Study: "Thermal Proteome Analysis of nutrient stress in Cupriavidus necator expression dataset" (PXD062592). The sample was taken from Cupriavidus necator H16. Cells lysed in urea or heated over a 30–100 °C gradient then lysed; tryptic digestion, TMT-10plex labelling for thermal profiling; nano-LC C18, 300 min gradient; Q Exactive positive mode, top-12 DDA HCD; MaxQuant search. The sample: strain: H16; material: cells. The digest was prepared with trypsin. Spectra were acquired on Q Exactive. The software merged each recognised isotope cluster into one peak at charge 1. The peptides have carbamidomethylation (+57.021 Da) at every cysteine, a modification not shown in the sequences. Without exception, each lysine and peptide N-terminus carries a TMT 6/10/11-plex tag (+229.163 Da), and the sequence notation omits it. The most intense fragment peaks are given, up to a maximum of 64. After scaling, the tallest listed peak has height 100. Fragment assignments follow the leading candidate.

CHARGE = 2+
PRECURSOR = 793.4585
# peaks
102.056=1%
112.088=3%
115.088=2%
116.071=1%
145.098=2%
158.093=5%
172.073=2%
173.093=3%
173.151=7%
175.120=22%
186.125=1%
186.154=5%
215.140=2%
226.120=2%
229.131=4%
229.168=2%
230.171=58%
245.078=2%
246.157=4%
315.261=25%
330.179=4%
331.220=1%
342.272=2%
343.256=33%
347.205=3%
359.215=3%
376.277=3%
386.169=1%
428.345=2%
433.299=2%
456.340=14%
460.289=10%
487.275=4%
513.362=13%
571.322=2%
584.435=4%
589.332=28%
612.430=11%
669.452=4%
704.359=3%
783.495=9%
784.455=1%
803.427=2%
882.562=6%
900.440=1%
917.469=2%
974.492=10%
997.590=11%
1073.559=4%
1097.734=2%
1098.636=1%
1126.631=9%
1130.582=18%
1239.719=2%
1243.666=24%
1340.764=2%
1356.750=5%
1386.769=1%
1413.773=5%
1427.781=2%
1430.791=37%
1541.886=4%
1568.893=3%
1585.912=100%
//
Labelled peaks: y1 +R at 175.120; y2 +A at 246.157; y3 +T at 347.205; y4 +I at 460.289; y5 +E at 589.332; y6 +D at 704.359; y7 +V at 803.427; y8 +N at 917.469; y9 +G at 974.492; y10 +V at 1073.559; y11 +G at 1130.582; y12 +L at 1243.666; b1 +I at 343.256; b2 +L at 456.340; b3 +G at 513.362; b4 +V at 612.430; b5 +G at 669.452; b6 +N at 783.495; b7 +V at 882.562; b8 +D at 997.590; b9 +E at 1126.631; b10 +I at 1239.719; b11 +T at 1340.764; y1-NH3 at 158.093; y2-NH3 at 229.131; y3-NH3 at 330.179; y5-H2O at 571.322; y8-NH3 at 900.440; a1 at 315.261; a2 at 428.345; a4 at 584.435; a9 at 1098.636; precursor-H2O^2 at 784.455; precursor at 1585.912; internal TA-CO at 145.098; internal GN at 172.073; internal TA at 173.093; internal IT at 215.140; internal DE at 245.078; internal GNVD at 386.169; imm E at 102.056; imm R-NH3 at 112.088; whole tag at 230.171
Proposed peptide: ILGVGNVDEITAR, 0.99
PTMs: only the fixed ones
Error: -0.9 ppm
Matched intensity: 83%
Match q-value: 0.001
Protein match: Adenylate kinase (adk, Q0KE20)
Taxon: Cupriavidus necator
Neutral mass: 1584.902 Da
Order not shown by the fragments: none